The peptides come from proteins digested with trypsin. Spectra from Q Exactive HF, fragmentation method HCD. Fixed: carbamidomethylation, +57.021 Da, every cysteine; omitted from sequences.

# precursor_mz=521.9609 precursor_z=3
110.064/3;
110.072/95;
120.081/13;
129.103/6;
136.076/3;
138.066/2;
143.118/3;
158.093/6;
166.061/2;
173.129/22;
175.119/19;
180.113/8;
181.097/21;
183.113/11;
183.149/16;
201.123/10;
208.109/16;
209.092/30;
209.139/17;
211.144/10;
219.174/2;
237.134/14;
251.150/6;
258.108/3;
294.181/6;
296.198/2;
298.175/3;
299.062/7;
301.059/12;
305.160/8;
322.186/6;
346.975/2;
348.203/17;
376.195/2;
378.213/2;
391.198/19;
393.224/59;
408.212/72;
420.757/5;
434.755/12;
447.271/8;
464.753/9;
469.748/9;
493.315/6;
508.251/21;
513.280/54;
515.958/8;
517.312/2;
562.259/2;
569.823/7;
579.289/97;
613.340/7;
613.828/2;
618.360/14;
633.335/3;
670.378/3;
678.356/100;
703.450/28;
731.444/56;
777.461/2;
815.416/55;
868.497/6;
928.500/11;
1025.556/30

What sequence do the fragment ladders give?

From precursor m/z 521.9609 and charge 3+, the neutral mass comes to 1562.861 Da.

y series (read from the C-terminus; start 19.018, water plus a proton):
y1 175.119: +156.101 = R
y2 322.186: +147.067 = F
y3 393.224: +71.038 = A
y4 508.251: +115.027 = D
y5 579.289: +71.038 = A
y6 678.356: +99.067 = V
y7 815.416: +137.060 = H
y8 928.500: +113.084 = L/I
y9 1025.556: +97.056 = P
Subtracting the last y ion from MH+: 538.31 = unidentified residues

Putting the steps together: {538.31}PLHVADAFR. This is not a full sequence. L = Leu or Ile.

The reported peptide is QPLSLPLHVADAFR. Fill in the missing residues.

QPLSL weighs 538.311, for the gap of 538.31.
The whole peptide comes to 1562.857 Da, against 1562.861 measured.

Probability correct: 0.99
Peak labels: 678.356 [y6+] | 579.289 [y5+] | 110.072 [immonium H] | 408.212 [y7++] | 393.224 [y3+] | 731.444 [b7-H2O+] | 815.416 [y7+] | 513.280 [y9++] | 209.092 [b2-NH3+] | 1025.556 [y9+] | 173.129 [int(LS-CO)] | 508.251 [y4+] | 175.119 [y1+] | 209.139 [int(HV-CO)] | 348.203 [int(PLH)] | 183.149 [int(PL-CO)] | 208.109 [b2-H2O+] | 237.134 [int(HV)] | 618.360 [b6-H2O+] | 120.081 [immonium F] | 434.755 [b8-H2O++] | 928.500 [y8+] | 183.113 [int(LS-H2O)] | 211.144 [int(PL)] | 201.123 [int(LS)] | 464.753 [y8++] | 515.958 [p-H2O+++] | 305.160 [y2-NH3+] | 447.271 [int(PLHV)] | 613.340 [y11++] | 569.823 [y10++] | 322.186 [y2+] | 158.093 [y1-NH3+] | 868.497 [b8-H2O+] | 251.150 [int(LH)] | 258.108 [int(ADA)] | 633.335 [int(PLHVAD)] | 298.175 [int(PLS)] | 562.259 [y5-NH3+] | 376.195 [y3-NH3+]